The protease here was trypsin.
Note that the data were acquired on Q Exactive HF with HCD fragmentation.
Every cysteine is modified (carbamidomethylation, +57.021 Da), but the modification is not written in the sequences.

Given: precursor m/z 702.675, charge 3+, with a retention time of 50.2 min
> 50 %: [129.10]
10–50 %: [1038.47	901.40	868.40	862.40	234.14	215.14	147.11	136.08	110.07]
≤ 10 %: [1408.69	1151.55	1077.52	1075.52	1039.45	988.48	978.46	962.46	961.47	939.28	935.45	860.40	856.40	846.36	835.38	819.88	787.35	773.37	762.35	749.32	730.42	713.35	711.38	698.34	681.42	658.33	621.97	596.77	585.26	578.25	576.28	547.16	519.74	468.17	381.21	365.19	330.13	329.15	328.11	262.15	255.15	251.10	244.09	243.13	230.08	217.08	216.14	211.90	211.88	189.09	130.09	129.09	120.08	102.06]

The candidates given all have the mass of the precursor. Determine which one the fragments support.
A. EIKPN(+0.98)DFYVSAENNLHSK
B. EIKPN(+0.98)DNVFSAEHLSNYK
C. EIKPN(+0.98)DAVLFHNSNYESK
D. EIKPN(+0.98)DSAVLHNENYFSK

Candidate D. Matched fragment ions of the b and y series: 8 for A, 8 for B, 8 for C and 17 for D.

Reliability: 98%
Peak identities: 147.11 = y1+; 234.14 = y2+; 381.21 = y3+; 658.33 = y5+; 787.35 = y6+; 901.40 = y7+; 1038.47 = y8+; 519.74 = y8++; 1151.55 = y9+; 576.28 = y9++; 1408.69 = y12+; 762.35 = y13++; 819.88 = y14++; 868.40 = y15++; 621.97 = y16+++; 243.13 = b2+; 698.34 = b6+; 856.40 = b8+; 129.10 = y1-H2O+; 130.09 = y1-NH3+; 216.14 = y2-H2O+; 773.37 = b14-NH3++; 102.06 = a1+; 215.14 = a2+; 244.09 = internal NE; 328.11 = internal PN(+0.98)D; 110.07 = imm(H); 120.08 = imm(F); 136.08 = imm(Y)